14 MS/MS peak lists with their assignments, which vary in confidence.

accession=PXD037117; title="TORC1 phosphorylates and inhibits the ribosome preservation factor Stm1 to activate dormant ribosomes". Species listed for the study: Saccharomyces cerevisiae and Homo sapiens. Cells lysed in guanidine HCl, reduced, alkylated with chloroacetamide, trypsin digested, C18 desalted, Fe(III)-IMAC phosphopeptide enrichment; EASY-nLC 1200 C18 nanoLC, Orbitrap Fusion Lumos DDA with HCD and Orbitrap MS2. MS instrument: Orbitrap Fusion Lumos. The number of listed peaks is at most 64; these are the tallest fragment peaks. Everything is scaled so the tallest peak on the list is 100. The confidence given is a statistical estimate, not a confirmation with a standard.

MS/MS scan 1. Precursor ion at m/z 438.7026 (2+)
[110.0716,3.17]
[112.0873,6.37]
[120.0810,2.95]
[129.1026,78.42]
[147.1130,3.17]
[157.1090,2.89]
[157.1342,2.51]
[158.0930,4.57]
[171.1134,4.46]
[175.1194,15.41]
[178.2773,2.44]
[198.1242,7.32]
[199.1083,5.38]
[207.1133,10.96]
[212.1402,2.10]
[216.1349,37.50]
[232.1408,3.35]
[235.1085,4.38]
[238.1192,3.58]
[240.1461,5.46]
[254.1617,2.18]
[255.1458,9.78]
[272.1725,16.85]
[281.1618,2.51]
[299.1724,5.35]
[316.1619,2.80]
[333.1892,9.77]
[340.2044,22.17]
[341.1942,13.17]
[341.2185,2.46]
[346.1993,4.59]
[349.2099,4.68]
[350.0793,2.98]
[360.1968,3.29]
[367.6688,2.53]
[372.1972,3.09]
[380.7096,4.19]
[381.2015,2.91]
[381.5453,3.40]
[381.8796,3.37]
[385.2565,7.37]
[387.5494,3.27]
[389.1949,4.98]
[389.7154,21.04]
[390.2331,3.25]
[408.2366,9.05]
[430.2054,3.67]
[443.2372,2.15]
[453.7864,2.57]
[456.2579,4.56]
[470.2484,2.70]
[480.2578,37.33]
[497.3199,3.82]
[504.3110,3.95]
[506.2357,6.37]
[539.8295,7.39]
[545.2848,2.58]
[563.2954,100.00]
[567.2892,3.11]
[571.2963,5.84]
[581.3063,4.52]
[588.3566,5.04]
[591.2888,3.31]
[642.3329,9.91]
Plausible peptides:
- SKT[Phospho]FTGR (fairly high)
- S[Phospho]KTFTGR (very low)
Fragment ions, taking the likeliest candidate: 112.0873 (immonium R-NH3); 120.0810 (immonium F); 157.1090 (y(1)-H2O); 158.0930 (y(1)-NH3); 175.1194 (y(1)); 198.1242 (b(2)-H2O); 199.1083 (b(2)-NH3); 216.1349 (b(2)); 232.1408 (y(2)); 299.1724 (b(3)-H3PO4); 316.1619 (y(3)-NH3); 333.1892 (y(3)); 346.1993 (y(6)-H3PO4++); 389.7154 (prec-H3PO4++); 480.2578 (y(4)); 563.2954 (y(5)-H3PO4)

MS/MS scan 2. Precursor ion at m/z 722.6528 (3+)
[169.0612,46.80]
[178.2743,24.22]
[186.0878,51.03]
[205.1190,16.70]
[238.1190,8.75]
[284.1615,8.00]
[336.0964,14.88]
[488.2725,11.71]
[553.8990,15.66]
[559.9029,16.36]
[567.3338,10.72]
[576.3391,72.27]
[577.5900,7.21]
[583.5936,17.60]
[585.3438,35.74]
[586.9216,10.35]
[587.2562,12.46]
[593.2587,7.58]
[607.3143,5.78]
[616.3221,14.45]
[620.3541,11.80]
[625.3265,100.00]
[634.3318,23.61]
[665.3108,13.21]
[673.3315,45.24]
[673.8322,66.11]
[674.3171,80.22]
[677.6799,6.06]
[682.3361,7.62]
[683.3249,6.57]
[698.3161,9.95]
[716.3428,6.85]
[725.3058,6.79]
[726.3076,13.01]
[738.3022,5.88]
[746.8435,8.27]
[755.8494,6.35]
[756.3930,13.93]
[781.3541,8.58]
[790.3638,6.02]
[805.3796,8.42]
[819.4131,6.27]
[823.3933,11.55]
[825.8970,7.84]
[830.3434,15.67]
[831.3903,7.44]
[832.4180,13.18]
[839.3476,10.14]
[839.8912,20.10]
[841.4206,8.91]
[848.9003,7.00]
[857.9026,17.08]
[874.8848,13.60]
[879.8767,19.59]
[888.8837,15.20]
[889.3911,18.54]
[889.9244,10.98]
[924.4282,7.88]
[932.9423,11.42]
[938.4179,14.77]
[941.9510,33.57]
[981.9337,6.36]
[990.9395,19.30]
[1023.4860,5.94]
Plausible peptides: not identified

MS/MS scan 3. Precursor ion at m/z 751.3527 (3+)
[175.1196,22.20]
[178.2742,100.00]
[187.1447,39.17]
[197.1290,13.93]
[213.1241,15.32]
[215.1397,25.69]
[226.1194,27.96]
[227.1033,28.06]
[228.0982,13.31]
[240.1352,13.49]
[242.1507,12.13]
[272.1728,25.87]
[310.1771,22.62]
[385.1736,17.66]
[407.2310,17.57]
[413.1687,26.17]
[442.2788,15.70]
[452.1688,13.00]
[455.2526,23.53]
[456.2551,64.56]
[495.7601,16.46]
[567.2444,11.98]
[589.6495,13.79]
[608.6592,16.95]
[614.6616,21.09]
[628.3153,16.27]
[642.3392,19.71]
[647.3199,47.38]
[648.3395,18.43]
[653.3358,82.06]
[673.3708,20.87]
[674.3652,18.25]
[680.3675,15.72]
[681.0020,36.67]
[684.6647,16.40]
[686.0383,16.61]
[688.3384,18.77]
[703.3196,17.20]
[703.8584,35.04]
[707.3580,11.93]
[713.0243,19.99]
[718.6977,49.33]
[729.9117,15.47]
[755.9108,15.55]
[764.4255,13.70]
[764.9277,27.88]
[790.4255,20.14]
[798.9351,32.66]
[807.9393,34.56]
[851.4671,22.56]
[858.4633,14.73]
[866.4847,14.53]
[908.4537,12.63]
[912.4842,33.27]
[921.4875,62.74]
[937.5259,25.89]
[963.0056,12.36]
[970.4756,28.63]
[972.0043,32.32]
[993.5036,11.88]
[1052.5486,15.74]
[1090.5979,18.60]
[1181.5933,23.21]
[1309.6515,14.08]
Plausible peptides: no peptide assigned

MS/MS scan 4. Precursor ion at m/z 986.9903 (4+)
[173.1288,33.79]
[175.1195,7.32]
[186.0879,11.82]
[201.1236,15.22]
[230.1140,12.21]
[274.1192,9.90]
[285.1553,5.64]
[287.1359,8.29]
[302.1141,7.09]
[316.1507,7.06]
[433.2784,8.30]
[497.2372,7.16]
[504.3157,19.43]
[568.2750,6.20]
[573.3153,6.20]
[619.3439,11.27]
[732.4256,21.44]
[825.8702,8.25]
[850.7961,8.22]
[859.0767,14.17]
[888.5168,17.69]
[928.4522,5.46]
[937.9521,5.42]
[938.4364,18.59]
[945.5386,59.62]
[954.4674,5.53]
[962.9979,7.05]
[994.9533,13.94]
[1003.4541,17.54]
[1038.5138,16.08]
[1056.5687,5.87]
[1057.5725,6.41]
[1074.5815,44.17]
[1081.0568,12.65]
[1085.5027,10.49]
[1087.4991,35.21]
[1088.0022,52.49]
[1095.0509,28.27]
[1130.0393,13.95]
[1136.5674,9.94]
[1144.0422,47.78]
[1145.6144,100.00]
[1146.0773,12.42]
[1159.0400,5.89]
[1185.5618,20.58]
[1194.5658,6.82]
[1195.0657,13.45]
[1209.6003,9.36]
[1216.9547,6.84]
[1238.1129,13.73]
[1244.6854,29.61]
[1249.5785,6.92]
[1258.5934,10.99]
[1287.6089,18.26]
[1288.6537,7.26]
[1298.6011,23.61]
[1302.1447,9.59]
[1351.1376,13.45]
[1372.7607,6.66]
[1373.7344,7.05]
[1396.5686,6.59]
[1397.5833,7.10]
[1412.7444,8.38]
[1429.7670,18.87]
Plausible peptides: none found

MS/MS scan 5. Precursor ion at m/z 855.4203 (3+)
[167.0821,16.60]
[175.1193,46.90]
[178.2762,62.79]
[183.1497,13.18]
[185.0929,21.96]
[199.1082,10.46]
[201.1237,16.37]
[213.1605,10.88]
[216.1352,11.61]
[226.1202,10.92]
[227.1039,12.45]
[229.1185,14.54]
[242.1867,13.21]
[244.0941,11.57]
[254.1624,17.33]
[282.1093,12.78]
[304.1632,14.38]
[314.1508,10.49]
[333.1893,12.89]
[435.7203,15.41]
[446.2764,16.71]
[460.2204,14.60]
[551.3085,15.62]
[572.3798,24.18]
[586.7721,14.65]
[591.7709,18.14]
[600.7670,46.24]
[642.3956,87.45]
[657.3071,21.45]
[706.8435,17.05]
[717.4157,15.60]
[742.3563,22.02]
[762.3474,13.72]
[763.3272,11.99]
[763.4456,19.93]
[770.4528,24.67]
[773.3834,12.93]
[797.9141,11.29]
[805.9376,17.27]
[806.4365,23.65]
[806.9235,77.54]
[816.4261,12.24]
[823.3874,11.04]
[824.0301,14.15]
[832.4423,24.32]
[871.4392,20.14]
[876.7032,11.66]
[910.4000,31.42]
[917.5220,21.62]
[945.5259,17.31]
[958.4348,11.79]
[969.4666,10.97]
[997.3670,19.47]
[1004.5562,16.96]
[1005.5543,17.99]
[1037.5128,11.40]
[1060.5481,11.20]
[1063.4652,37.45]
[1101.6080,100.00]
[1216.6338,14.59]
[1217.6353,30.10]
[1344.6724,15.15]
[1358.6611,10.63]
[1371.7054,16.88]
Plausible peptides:
- GAKAS[Phospho]PVAVGSSGAGADPSFQPVLSAR (high)
Fragment ions: 175.1193 (y(1)); 244.0941 (int(GAD)); 333.1893 (y(3)); 446.2764 (y(4)); 460.2204 (int(PSFQ)); 551.3085 (y(10)++); 642.3956 (y(6)); 763.4456 (b(9)-H3PO4); 770.4528 (y(7)); 917.5220 (y(8)); 1004.5562 (y(9)); 1005.5543 (y(9) 13C); 1101.6080 (y(10)); 1216.6338 (y(11))

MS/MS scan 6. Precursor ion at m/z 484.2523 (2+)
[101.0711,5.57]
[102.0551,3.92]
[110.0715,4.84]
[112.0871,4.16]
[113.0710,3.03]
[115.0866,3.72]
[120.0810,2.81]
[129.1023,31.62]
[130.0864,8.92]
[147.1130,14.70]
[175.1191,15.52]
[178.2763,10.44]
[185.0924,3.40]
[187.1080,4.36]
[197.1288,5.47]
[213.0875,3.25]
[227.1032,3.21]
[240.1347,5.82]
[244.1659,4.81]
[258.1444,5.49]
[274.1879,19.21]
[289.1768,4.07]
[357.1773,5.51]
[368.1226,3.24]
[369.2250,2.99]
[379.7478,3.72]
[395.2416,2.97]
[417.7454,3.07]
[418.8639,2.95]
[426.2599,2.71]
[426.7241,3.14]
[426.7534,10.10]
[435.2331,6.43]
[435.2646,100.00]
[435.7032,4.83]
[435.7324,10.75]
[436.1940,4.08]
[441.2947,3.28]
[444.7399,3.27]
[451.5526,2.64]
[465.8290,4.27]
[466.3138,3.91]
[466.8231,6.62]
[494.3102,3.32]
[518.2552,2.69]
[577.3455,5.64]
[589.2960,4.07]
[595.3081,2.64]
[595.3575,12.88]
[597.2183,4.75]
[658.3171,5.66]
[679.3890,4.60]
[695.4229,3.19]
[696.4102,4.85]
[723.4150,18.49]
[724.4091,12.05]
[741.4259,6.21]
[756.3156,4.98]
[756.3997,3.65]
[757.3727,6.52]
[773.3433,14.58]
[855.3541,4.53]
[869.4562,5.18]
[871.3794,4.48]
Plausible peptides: no confident match

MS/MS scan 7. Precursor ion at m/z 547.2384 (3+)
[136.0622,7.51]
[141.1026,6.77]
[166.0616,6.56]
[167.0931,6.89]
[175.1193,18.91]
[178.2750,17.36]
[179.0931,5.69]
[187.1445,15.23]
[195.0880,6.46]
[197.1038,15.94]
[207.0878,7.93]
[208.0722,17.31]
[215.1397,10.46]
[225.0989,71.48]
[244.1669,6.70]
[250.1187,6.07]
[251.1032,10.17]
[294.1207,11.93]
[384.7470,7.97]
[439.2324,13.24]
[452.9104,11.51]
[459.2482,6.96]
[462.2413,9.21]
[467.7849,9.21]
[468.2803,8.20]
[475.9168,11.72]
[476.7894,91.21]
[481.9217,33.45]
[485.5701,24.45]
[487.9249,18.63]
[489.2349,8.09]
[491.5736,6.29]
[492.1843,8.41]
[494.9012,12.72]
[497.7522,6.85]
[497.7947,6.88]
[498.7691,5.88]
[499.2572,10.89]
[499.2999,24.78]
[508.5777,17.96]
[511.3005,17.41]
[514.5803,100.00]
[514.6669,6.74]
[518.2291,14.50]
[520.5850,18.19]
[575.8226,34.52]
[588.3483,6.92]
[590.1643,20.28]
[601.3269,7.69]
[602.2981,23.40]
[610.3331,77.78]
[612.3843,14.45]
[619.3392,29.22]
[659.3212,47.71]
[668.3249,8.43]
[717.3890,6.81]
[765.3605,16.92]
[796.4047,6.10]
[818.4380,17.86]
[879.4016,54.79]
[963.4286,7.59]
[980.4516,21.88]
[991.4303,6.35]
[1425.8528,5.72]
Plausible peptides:
- SHS[Phospho]ES[Phospho]PSRLPINR (fairly high)
Fragment ions: 175.1193 (y(1)); 197.1038 (a(2)); 207.0878 (b(2)-H2O); 225.0989 (b(2)); 294.1207 (b(3)-H3PO4); 384.7470 (y(6)++); 467.7849 (y(8)-H2O++); 468.2803 (y(8)-NH3++); 476.7894 (y(8)++); 499.2999 (y(4)); 511.3005 (y(9)-H3PO4++); 514.5803 (prec-H3PO4+++); 514.6669 (b(8)++); 518.2291 (y(12)+++); 575.8226 (y(10)-H3PO4++); 590.1643 (b(5)-H3PO4); 612.3843 (y(5)); 659.3212 (y(11)-H3PO4++)

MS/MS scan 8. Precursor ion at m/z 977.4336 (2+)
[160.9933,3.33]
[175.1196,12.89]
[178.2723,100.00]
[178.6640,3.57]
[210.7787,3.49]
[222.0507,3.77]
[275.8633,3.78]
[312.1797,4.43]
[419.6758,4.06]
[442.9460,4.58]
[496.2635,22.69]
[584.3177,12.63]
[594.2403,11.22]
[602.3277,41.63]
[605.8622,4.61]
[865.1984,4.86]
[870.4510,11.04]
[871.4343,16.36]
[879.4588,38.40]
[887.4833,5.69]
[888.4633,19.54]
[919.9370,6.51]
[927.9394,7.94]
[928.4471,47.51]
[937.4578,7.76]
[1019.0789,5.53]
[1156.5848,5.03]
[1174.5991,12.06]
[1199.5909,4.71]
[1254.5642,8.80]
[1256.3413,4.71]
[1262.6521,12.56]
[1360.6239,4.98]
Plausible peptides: unidentified

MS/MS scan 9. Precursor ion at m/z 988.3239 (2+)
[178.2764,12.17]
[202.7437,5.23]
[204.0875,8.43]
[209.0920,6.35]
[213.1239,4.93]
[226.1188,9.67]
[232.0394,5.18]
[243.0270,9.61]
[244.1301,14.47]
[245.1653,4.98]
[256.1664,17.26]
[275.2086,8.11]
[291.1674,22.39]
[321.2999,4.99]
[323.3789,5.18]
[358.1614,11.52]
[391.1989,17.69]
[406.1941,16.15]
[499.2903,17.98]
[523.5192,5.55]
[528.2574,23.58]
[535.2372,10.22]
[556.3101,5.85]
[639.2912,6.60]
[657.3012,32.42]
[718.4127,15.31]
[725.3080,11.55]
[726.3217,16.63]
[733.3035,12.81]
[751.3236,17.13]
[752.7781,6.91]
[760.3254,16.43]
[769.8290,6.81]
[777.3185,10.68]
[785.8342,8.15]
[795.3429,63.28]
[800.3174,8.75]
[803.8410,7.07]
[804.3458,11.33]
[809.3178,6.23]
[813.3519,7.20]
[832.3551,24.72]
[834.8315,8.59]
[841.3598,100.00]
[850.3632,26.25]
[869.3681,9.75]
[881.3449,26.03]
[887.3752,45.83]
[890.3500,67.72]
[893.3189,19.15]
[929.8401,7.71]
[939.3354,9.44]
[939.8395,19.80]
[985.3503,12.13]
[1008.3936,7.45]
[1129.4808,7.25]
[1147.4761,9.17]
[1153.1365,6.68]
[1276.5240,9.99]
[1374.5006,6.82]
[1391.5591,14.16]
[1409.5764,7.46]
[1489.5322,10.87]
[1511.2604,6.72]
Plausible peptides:
- KFDHES[Phospho]S[Phospho]PGT[Phospho]DEDKSG (high)
Fragment ions: 291.1674 (y(3)); 391.1989 (b(3)); 406.1941 (y(4)); 528.2574 (b(4)); 535.2372 (y(5)); 639.2912 (b(5)-H2O); 657.3012 (b(5)); 726.3217 (b(6)-H3PO4); 733.3035 (y(7)-H3PO4); 887.3752 (y(9)-H3PO4); 893.3189 (b(7)-H3PO4); 939.3354 (prec-H3PO4++); 939.8395 (prec-H3PO4++ 13C); 985.3503 (y(9))

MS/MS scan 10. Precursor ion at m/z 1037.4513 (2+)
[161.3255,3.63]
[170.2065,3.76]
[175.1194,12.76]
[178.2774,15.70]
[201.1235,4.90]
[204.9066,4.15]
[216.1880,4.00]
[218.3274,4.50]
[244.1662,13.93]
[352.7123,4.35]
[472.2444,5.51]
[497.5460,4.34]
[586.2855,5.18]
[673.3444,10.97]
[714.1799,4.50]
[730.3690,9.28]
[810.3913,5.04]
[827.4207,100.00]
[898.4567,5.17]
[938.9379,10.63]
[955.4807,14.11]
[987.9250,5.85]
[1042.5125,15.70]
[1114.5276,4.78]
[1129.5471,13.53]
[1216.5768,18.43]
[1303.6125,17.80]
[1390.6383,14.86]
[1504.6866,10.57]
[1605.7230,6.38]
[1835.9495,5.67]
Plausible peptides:
- SLS[Phospho]TTNSSSSSGAPGPC[Carbamidomethyl]GLAR (medium)
- SLST[Phospho]TNSSSSSGAPGPC[Carbamidomethyl]GLAR (very low)
- S[Phospho]LSTTNSSSSSGAPGPC[Carbamidomethyl]GLAR (very low)
Fragment ions, taking the likeliest candidate: 175.1194 (y(1)); 201.1235 (b(2)); 472.2444 (b(5)-H3PO4); 586.2855 (b(6)-H3PO4); 673.3444 (y(6)); 730.3690 (y(7)); 810.3913 (y(8)-NH3); 827.4207 (y(8)); 898.4567 (y(9)); 955.4807 (y(10)); 1042.5125 (y(11)); 1129.5471 (y(12)); 1216.5768 (y(13)); 1303.6125 (y(14)); 1390.6383 (y(15)); 1504.6866 (y(16)); 1605.7230 (y(17))

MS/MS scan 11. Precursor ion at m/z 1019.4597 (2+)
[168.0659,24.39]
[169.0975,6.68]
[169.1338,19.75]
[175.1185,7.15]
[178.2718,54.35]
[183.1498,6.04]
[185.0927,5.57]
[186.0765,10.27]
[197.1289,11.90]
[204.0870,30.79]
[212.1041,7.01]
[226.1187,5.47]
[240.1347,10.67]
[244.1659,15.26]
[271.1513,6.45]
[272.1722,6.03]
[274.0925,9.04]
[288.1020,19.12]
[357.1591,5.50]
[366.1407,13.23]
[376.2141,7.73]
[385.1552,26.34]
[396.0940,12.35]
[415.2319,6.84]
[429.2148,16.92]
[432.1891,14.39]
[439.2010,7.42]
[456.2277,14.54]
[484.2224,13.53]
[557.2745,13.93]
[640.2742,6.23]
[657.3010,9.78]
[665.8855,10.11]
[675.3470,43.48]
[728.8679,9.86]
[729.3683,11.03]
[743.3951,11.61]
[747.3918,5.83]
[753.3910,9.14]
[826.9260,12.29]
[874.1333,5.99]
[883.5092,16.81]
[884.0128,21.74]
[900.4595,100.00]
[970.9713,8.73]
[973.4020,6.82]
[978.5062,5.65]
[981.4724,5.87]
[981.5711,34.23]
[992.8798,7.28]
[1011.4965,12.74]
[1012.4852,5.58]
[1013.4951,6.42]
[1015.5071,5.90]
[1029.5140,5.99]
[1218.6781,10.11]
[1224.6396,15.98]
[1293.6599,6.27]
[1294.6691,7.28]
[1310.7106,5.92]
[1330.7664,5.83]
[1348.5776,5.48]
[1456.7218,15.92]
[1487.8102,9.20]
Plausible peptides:
- [Acetyl]-MNPVYS[Phospho]PVQPGAPYGNPK (high)
Fragment ions: 226.1187 (int(PGA)); 244.1659 (y(2)); 288.1020 (b(2)); 357.1591 (a(3)); 385.1552 (b(3)); 415.2319 (y(4)); 432.1891 (int(PYGN)); 456.2277 (a(4)); 484.2224 (b(4)); 675.3470 (y(6)); 728.8679 (y(14)-H3PO4++); 729.3683 (y(14)-H3PO4++ 13C); 826.9260 (y(16)-H3PO4++); 900.4595 (y(9)); 1011.4965 (y(10)-NH3); 1012.4852 (y(10)-NH3 13C); 1013.4951 (y(10)-NH3 13C2); 1224.6396 (y(12)); 1293.6599 (y(13)-H3PO4); 1294.6691 (y(13)-H3PO4 13C); 1456.7218 (y(14)-H3PO4)

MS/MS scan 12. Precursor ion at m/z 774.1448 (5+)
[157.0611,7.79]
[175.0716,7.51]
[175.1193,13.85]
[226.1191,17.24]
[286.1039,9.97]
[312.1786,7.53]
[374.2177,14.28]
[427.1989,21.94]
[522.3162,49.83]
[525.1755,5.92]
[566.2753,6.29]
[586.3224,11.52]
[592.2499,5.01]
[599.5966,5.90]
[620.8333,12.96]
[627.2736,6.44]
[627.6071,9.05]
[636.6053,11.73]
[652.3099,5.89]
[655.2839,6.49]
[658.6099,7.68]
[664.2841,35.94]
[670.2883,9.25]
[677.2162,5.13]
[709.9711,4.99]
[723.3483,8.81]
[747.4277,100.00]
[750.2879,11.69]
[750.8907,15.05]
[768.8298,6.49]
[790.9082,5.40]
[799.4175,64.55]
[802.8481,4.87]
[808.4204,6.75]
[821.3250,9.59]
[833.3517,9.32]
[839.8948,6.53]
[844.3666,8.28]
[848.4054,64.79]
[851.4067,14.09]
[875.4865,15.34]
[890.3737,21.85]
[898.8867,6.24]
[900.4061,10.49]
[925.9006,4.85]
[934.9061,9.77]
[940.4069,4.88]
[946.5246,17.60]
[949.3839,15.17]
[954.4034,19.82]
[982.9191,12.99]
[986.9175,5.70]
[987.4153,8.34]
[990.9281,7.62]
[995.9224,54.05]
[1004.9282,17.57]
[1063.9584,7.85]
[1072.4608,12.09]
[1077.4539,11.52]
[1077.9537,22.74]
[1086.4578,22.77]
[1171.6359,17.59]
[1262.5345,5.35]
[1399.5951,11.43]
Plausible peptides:
- SSEPVREDSSGMHHENQTYPPYS[Phospho]PQAQPQPIHR (high)
Fragment ions: 157.0611 (b(2)-H2O); 175.0716 (b(2)); 175.1193 (y(1)); 226.1191 (int(PQ)); 286.1039 (b(3)-H2O); 312.1786 (y(2)); 374.2177 (y(6)++); 522.3162 (y(4)); 525.1755 (int(PPYS[Phospho])); 586.3224 (y(10)++); 620.8333 (y(11)-H3PO4++); 636.6053 (b(17)+++); 670.2883 (b(18)+++); 747.4277 (y(6)); 750.2879 (int(PPYS[Phospho]PQ)); 750.8907 (y(13)-H3PO4++); 768.8298 (b(14)++); 799.4175 (y(14)-H3PO4++); 833.3517 (b(15)++); 839.8948 (y(14)-NH3++); 848.4054 (y(14)++); 875.4865 (y(7)); 890.3737 (b(16)++); 900.4061 (b(8)); 946.5246 (y(8)); 954.4034 (b(17)++); 995.9224 (b(18)-H2O++); 1004.9282 (b(18)++); 1077.4539 (b(19)-H2O++); 1077.9537 (b(19)-NH3++); 1086.4578 (b(19)++); 1171.6359 (y(10)); 1262.5345 (b(12)); 1399.5951 (b(13))

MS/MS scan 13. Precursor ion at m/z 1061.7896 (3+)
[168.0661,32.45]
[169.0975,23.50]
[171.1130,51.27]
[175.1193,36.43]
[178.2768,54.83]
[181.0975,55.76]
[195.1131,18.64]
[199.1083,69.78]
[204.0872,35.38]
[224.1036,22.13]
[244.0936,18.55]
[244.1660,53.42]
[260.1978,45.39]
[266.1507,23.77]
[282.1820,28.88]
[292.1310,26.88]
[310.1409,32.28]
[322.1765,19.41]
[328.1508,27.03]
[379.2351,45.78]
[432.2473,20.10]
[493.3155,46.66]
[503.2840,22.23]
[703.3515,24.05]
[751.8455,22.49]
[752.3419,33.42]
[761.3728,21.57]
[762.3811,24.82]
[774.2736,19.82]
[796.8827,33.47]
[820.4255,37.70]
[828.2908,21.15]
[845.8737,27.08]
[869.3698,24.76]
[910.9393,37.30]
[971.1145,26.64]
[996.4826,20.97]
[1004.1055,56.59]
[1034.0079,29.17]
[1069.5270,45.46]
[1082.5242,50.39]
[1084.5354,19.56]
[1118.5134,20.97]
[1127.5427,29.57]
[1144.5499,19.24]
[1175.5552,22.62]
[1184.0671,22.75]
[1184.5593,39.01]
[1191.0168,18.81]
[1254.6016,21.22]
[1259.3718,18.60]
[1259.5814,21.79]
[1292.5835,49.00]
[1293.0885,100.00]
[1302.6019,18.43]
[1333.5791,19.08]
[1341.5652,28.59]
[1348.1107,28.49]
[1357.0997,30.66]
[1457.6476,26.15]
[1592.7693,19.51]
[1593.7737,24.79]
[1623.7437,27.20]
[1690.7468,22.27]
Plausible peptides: unidentified

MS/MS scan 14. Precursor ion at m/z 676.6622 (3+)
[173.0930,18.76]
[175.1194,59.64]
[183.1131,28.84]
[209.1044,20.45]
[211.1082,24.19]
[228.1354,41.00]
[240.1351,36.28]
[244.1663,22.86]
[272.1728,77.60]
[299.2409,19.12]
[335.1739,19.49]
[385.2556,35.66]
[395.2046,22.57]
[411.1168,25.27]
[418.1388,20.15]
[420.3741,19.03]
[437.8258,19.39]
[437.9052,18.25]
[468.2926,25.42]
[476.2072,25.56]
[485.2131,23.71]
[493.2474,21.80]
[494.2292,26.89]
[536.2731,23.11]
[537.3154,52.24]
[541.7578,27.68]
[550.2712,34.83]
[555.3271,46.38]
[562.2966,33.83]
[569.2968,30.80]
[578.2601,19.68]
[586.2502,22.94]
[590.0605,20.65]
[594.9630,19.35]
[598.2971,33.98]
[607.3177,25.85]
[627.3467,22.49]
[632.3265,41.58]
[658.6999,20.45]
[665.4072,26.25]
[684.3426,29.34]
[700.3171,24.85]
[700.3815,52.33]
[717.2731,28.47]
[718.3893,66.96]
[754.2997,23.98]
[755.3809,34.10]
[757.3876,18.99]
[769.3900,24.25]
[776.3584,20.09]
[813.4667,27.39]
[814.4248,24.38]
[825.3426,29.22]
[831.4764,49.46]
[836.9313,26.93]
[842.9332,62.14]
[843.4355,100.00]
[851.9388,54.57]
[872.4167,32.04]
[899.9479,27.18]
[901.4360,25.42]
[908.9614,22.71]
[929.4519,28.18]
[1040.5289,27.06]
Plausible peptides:
- LNGPQDHSHLLYST[Phospho]IPR (medium)
- LNGPQDHSHLLYS[Phospho]TIPR (very low)
Fragment ions, taking the likeliest candidate: 175.1194 (y(1)); 211.1082 (b(2)-NH3); 228.1354 (b(2)); 272.1728 (y(2)); 385.2556 (y(3)); 468.2926 (y(4)-H3PO4); 485.2131 (b(9)-NH3++); 493.2474 (b(5)-NH3); 541.7578 (b(10)-NH3++); 550.2712 (b(10)++); 555.3271 (y(5)-H3PO4); 598.2971 (b(11)-NH3++); 718.3893 (y(6)-H3PO4); 831.4764 (y(7)-H3PO4); 851.9388 (y(15)-H3PO4++); 872.4167 (y(14)++); 908.9614 (y(16)-H3PO4++); 929.4519 (y(7))